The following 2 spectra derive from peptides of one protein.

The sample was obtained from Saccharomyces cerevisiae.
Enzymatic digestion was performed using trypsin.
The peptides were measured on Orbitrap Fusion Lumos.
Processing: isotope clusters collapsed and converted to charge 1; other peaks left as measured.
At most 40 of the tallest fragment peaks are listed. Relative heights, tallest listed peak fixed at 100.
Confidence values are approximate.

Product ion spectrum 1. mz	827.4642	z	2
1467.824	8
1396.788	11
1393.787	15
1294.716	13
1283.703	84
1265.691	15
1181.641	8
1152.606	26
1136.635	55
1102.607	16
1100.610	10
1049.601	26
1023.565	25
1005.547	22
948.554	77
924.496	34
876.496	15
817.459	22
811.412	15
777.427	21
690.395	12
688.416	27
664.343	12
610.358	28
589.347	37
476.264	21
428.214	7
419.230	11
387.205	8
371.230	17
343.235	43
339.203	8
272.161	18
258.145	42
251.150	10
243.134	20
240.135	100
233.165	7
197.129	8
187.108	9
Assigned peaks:
* 610.36 = y5+
* 948.55 = y8+ +PLQ
* 1049.60 = y9+ +T
* 1136.64 = y10+ +S
* 1283.70 = y11+ +F
* 1396.79 = y12+ +I
* 1467.82 = y13+ +A
* 187.11 = b2+ +VS
* 258.15 = b3+ +A
* 371.23 = b4+ +I
* 1181.64 = b11+
* 1294.72 = b12+ +I
* 1393.79 = b13+ +V
* 243.13 = y2-H2O+
* 1265.69 = y11-H2O+
* 240.14 = b3-H2O+
* 343.24 = a4+
* 251.15 = HI internal
* 272.16 = SAI internal
* 339.20 = PLQ internal
* 419.23 = SAIF internal
* 476.26 = PLQH internal
* 589.35 = PLQHI internal
* 688.42 = PLQHIV internal
First choice: VSAIFSTPLQHIVEL [very strong]

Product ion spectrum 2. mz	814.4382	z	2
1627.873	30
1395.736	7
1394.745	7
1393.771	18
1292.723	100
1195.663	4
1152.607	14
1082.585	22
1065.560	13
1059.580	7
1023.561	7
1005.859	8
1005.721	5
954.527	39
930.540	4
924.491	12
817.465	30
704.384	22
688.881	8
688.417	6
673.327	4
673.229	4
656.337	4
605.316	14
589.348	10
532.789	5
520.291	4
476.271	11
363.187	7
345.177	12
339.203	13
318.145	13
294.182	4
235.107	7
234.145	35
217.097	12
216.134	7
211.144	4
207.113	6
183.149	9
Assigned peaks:
* 234.15 = y2+ +SK
* 363.19 = y3+ +E
* 476.27 = y4+ +L
* 605.32 = y5+ +E
* 704.38 = y6+ +V
* 817.47 = y7+ +I
* 954.53 = y8+ +H
* 1082.59 = y9+ +Q
* 1195.66 = y10+ +L
* 1292.72 = y11+ +P
* 1393.77 = y12+ +T
* 235.11 = b2+ +FS
* 924.49 = b8+
* 1023.56 = b9+ +V
* 1152.61 = b10+ +E
* 1394.75 = b12+ +LE
* 216.13 = y2-H2O+
* 345.18 = y3-H2O+
* 1065.56 = y9-NH3+
* 532.79 = y9-H2O++
* 688.88 = y12-NH3++
* 217.10 = b2-H2O+
* 318.15 = b3-H2O+
* 656.34 = b6-H2O+
* 207.11 = a2+
* 1627.87 = p+
* 183.15 = PL-CO internal
* 211.14 = PL internal
* 339.20 = PLQ internal
* 589.35 = PLQHI internal
* 688.42 = PLQHIV internal
* 1395.74 = b12+ iso1
First choice: FSTPLQHIVELESK [very strong]

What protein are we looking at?
Acetyl-CoA carboxylase (ACC1, Q00955).